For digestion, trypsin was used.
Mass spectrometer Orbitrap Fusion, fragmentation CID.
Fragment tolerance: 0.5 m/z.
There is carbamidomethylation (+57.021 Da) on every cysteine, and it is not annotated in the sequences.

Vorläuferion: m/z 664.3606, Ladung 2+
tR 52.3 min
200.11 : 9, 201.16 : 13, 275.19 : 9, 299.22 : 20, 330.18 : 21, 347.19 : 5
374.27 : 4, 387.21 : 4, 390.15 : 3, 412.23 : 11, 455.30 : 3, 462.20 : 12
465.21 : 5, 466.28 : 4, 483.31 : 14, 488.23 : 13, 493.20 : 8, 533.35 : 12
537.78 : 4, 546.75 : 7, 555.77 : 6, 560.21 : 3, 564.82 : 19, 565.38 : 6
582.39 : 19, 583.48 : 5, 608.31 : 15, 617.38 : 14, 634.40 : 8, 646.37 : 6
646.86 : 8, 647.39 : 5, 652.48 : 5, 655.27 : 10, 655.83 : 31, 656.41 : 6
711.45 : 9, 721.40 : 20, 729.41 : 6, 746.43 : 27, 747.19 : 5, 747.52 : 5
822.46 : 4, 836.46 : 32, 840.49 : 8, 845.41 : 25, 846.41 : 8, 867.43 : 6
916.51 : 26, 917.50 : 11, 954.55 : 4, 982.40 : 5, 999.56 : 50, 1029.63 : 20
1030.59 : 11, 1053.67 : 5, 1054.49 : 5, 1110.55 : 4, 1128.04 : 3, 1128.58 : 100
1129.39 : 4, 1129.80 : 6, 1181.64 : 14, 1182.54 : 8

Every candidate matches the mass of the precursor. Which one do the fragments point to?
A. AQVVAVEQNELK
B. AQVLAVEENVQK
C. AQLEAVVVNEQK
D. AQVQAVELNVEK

Choose B, AQVLAVEENVQK. Matched b and y ions per candidate: 6 for A, 20 for B, 8 for C and 6 for D.

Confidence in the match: 99%
Peak labels: 1128.58 = y10 | 655.83 = prec-H2O²⁺ | 746.43 = y6 | 916.51 = y8 | 845.41 = y7 | 299.22 = b3 | 1029.63 = y9 | 564.82 = y10²⁺ | 582.39 = b6 | 617.38 = y5 | 1181.64 = b11 | 483.31 = b5 | 488.23 = y4 | 917.50 = y8 isotope | 412.23 = b4 | 1030.59 = y9 isotope | 711.45 = b7 | 200.11 = b2 | 275.19 = y2 | 840.49 = b8 | 846.41 = y7 isotope | 1182.54 = b11 isotope | 565.38 = b6-NH3 | 729.41 = y6-NH3 | 583.48 = b6 isotope | 465.21 = b5-H2O | 1053.67 = b10 | 1110.55 = y10-H2O | 822.46 = b8-H2O | 374.27 = y3 | 1129.39 = y10 isotope | 954.55 = b9 | 455.30 = a5